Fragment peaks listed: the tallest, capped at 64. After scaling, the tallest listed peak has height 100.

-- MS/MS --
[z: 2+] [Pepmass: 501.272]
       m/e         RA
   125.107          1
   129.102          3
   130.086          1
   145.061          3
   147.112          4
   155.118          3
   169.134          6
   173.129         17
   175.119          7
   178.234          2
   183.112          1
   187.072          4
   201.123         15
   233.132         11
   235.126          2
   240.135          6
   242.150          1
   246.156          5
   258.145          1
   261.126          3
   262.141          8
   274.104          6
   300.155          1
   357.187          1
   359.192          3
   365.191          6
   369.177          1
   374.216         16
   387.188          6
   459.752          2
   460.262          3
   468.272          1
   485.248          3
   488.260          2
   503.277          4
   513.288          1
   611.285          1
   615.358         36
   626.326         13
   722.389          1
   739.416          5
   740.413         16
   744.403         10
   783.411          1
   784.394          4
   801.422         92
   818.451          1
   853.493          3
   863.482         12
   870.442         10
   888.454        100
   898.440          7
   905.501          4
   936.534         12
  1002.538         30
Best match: LSGELQQAR
Confidence: 99%
Mods: none; Chemical formula: C41H72N14O15; Matched intensity: 68%; Bond coverage: 7 of 8; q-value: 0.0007; Source protein: Nuclear cap-binding protein subunit 1 (LOC113503615, A0A7E5WMW3); Position in protein: 660-668; Organism: Trichoplusia ni; Stretches of unproven order: L5-Q6
Peak identities: y1 at 175.119; y2 at 246.156; y3 at 374.216; y5 at 615.358; y6 at 744.403; y7 at 801.422; y8 at 888.454; b2 at 201.123; b3 at 258.145; b4 at 387.188; y3-NH3 at 357.187; y4-NH3 at 485.248; y7-H2O at 783.411; y7-NH3 at 784.394; y8-H2O at 870.442; b2-H2O at 183.112; b3-H2O at 240.135; b4-H2O at 369.177; a2 at 173.129; a4 at 359.192; internal-SG at 145.061; internal-GE at 187.072; internal-LQ at 242.150; internal-SGE at 274.104; internal-GEL at 300.155

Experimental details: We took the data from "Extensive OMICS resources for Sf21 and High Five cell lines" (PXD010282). Organisms in this study: Spodoptera frugiperda and Trichoplusia ni. Sample details: strain: High Five; material: cells; extract: tryptic peptides, high pH reversed-phase prefractionated; method: MaxQuant Andromeda peak list, HCD FTMS. Protease: trypsin. Processing: isotope clusters collapsed and converted to charge 1; other peaks left as measured.